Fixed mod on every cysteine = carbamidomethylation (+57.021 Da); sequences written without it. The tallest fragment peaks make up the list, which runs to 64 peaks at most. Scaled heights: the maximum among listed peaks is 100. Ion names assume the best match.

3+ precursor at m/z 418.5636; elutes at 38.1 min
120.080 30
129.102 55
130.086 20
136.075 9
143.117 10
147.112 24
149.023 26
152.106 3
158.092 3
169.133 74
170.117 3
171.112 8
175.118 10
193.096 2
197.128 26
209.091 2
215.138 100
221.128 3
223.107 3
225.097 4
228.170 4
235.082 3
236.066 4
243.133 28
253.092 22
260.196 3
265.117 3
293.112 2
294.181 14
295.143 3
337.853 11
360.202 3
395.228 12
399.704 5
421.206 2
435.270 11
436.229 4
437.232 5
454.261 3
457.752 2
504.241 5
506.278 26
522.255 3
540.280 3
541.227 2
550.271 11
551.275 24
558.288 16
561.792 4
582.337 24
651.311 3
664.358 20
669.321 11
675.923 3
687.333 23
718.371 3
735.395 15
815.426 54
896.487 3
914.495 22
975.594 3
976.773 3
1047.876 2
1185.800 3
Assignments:
m/z 147.11: y1
m/z 294.18: y2
m/z 395.23: y3
m/z 558.29: y4
m/z 687.33: y5
m/z 815.43: y6
m/z 914.50: y7
m/z 457.75: y7 2+
m/z 506.28: y8 2+
m/z 337.85: y8 3+
m/z 243.13: b2
m/z 129.10: y1-H2O
m/z 130.09: y1-NH3
m/z 540.28: y4-H2O
m/z 669.32: y5-H2O
m/z 399.70: y6-NH3 2+
m/z 896.49: y7-H2O
m/z 561.79: y9-H2O 2+
m/z 215.14: a2
m/z 169.13: PV-CO internal
m/z 197.13: PV internal
m/z 228.17: VK internal
m/z 265.12: YT internal
m/z 293.11: EY internal
m/z 421.21: KEY internal
m/z 454.26: EPVK internal
m/z 522.26: KEYT internal
m/z 541.23: EYTF internal
m/z 718.37: PVKEYT internal
m/z 120.08: immonium F
m/z 136.08: immonium Y
Top hit: LEPVKEYTFK
Confidence: secure, 99%
Molecular formula: C60H92N12O17
Intensity explained: 70%
Backbone bonds with an ion: 8 of 9
Taxon: Saccharomyces cerevisiae
Order taken from the database: L1-E2

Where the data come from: The sample was taken from Saccharomyces cerevisiae. Recorded for this sample: strain: BY4742 derivative; material: purified oligosaccharyltransferase complex; genotype: OST3 complex only (ost6 deletion, OST3 overexpression, OST4-1D4 tag); extract: tryptic peptides, EndoH deglycosylated. The protease here was trypsin. Mass spectrometer: Q Exactive. Fragmentation method: HCD.